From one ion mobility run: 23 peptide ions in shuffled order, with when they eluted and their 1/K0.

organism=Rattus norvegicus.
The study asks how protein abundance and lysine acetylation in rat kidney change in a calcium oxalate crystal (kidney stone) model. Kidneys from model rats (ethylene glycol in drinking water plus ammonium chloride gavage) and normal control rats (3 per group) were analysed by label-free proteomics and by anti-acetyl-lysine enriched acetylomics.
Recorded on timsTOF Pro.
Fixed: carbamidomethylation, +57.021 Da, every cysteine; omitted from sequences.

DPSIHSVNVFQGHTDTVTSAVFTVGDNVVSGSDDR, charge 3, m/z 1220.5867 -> 1/K0 1.254, RT 74.1 min
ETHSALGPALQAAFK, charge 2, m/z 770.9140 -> 1/K0 1.062, RT 48.5 min
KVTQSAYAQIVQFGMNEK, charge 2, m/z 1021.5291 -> 1/K0 1.205, RT 55.2 min
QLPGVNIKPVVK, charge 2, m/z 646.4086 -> 1/K0 1.006, RT 40.2 min
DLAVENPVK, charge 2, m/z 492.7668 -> 1/K0 0.835, RT 30.0 min
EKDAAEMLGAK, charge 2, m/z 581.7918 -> 1/K0 0.906, RT 17.2 min
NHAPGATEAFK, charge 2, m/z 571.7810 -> 1/K0 0.908, RT 9.9 min
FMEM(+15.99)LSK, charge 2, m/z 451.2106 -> 1/K0 0.835, RT 23.0 min
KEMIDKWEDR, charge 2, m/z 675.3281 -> 1/K0 0.983, RT 16.7 min
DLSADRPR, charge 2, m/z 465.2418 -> 1/K0 0.857, RT 8.5 min
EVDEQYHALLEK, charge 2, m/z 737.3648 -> 1/K0 1.023, RT 31.5 min
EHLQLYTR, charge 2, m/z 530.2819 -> 1/K0 0.893, RT 19.1 min
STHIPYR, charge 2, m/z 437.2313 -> 1/K0 0.835, RT 10.0 min
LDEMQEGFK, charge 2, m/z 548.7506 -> 1/K0 0.895, RT 25.7 min
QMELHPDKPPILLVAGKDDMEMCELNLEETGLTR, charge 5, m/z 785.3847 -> 1/K0 0.892, RT 76.8 min
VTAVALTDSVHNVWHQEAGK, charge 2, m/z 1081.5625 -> 1/K0 1.326, RT 48.2 min
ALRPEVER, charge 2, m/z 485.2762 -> 1/K0 0.899, RT 9.8 min
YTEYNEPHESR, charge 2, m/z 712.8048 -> 1/K0 0.987, RT 8.4 min
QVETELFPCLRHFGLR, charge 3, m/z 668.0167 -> 1/K0 0.881, RT 68.0 min
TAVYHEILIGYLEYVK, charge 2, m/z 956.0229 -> 1/K0 1.229, RT 78.3 min
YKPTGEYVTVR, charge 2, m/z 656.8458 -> 1/K0 0.967, RT 19.0 min
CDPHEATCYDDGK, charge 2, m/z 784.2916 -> 1/K0 1.037, RT 8.3 min
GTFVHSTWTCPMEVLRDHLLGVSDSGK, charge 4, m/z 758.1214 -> 1/K0 0.971, RT 77.5 min